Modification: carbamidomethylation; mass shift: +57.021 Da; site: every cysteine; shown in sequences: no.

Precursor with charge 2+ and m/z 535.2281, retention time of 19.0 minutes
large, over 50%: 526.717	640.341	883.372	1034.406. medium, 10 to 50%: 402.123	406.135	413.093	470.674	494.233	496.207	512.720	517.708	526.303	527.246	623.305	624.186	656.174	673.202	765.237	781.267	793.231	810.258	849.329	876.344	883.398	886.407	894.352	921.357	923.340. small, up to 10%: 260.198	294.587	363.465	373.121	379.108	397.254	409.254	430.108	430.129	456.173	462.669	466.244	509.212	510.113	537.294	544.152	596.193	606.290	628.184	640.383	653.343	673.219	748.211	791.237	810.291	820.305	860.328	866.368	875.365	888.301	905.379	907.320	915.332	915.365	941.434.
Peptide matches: {"WY(ph)NEHLK": "99%"}
Modified residues: phosphorylation on Y2 | Molecular formula: C47H65N12O15P | Monoisotopic mass: 1068.4430 Da | Bonds covered: 6 of 6 | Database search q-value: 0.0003 | Taxon: Homo sapiens | Observed mass: 1068.442 Da
Fragment annotation: y2 (260.198); y3 (397.254); a2 (402.123); b2 (430.108); int. NEHL (494.233); y4 (526.303); p-NH3 2+ (526.717); b3 (544.152); y5-NH3 (623.305); y5 (640.341); b4-NH3 (656.174); b4 (673.202); b5-NH3 (793.231); b5 (810.258); y6 (883.372); b6 (923.340)

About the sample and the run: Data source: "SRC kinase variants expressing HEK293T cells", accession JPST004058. Taxonomy: Homo sapiens. Sample details: strain: HEK293T; material: cell lysate; extract: TiO2 phosphopeptide enrichment. Proteolysis was carried out with trypsin.